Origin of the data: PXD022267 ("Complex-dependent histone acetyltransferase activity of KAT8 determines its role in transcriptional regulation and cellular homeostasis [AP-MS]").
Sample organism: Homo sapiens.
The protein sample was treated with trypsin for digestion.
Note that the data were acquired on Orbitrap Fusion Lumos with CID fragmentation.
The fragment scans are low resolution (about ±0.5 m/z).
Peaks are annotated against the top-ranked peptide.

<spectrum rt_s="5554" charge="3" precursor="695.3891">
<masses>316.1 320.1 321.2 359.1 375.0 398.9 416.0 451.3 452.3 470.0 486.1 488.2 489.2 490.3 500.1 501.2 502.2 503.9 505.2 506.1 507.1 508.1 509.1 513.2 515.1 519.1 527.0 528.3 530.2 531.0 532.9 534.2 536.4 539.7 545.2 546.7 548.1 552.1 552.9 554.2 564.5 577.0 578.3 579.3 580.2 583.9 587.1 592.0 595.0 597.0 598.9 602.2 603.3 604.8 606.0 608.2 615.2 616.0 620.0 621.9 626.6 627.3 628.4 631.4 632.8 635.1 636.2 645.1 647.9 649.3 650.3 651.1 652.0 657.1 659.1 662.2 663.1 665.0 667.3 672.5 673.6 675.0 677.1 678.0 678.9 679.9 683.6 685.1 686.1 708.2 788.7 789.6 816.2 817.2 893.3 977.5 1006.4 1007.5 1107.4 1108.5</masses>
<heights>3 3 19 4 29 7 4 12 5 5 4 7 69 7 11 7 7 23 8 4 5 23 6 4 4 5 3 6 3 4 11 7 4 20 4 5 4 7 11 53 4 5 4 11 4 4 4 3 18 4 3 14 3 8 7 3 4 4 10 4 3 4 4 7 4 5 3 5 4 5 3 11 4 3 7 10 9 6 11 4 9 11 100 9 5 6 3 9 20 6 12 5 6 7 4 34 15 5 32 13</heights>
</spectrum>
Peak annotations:
451.3: y1
452.3: y1 isotope
489.2: y7(2+)
500.1: b2-H2O
503.9: b6(2+)
508.1: y2
509.1: y2 isotope
539.7: y8(2+)
554.2: b7(2+)
579.3: y3
580.2: y3 isotope
788.7: b12(2+)
977.5: y7
1006.4: b6
1007.5: b6 isotope
1107.4: b7
1108.5: b7 isotope
Shortlist:
- (tmtpro)-NVIFDITPGDEAGK(tmtpro) (almost certain)
Formula: C81[13C]14H152N18[15N]4O29; Monoisotopic mass: 2083.1447 Da; Error: +0.4 ppm; Explained intensity: 36%; Cleavages seen: 5 of 13; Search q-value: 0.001; Protein match: Ras GTPase-activating-like protein IQGAP3 (IQGAP3, Q86VI3); Location: 1561-1574; Measured neutral mass: 2083.145 Da; Order not shown by the fragments: N1-I6, P8-E11